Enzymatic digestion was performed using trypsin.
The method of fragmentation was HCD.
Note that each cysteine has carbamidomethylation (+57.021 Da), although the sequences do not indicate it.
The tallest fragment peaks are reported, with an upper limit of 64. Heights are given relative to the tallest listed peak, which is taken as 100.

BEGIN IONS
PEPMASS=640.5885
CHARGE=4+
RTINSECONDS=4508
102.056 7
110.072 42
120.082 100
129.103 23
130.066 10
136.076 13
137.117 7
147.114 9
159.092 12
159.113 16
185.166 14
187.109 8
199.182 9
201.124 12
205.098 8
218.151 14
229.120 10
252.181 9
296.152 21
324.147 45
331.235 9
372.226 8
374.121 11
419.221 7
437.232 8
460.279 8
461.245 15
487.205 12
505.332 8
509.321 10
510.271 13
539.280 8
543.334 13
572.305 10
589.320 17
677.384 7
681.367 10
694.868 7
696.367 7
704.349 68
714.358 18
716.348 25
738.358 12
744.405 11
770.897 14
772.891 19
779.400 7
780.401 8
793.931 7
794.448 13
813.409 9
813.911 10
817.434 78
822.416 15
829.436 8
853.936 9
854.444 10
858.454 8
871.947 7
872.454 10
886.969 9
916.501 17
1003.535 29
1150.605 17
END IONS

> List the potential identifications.
HWLSDVKDKNSVFSVLDEEIAK (0.99)

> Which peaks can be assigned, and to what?
102.056  imm. E
110.072  imm. H
120.082  imm. F
129.103  y1-H2O
147.114  y1
159.092  imm. W
159.113  internal-SV-CO
187.109  internal-SV
201.124  y2-NH3
218.151  y2
229.120  internal-LD
296.152  a2
324.147  b2
331.235  y3
372.226  internal-KDK
374.121  internal-DEE
419.221  b3-H2O
437.232  b3
460.279  y4
487.205  internal-LDEE
589.320  y5
696.367  b12-H2O++
704.349  y6
738.358  b6
813.409  b14-H2O++
813.911  b14-H2O++ iso1
817.434  y7
822.416  b14++
871.947  b15++
872.454  b15++ iso1
916.501  y8
1003.535  y9
1150.605  y10

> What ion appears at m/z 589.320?
m/z: 589.320 | Ion: y5 | Description: the last 5 residues (EEIAK), charge 1+

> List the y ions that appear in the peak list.
y1, y2, y3, y4, y5, y6, y7, y8, y9 and y10.

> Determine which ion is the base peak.
m/z 120.082 is identified as imm. F, representing the immonium ion of phenylalanine.

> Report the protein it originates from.
Microtubule-actin cross-linking factor 1, isoforms 1/2/3/4/5 (MACF1, Q9UPN3), residues 1202 to 1223.